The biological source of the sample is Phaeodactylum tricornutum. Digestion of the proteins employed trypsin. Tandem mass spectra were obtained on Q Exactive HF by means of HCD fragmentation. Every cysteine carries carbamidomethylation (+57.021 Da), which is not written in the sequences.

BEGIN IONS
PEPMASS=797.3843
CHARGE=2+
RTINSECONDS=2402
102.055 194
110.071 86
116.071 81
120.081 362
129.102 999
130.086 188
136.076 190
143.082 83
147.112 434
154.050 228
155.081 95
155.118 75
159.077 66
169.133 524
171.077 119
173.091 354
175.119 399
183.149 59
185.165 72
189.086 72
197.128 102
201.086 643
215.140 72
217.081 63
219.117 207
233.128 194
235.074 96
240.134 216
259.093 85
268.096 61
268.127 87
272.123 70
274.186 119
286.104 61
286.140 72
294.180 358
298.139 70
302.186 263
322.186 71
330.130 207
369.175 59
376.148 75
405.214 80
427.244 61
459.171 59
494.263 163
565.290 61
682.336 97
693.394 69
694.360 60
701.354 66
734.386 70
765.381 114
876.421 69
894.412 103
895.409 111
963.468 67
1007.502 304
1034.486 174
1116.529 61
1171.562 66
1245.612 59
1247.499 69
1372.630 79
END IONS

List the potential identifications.
AEEEKLEAAEAEFK
Confidence: 99%

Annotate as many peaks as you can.
- y1, 147.112
- y2, 294.180
- y4, 494.263
- y7, 765.381
- y8, 894.412
- y9, 1007.502
- b2, 201.086
- b3, 330.130
- b4, 459.171
- b11, 1171.562
- y1-H2O, 129.102
- y1-NH3, 130.086
- y3-H2O, 405.214
- y8-H2O, 876.421
- b6-H2O, 682.336
- a2, 173.091
- internal-EAA, 272.123
- imm. E, 102.055
- imm. F, 120.081
- y8 isotope, 895.409

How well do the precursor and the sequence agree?
The calculated value is m/z 797.3858, and the resulting error is -1.8 ppm.

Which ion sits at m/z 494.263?
For m/z 494.263, the assignment is y4: the last 4 residues (AEFK), charge 1+.

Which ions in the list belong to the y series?
y1, y2, y4, y7, y8 and y9.

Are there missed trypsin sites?
1 skipped, after K5.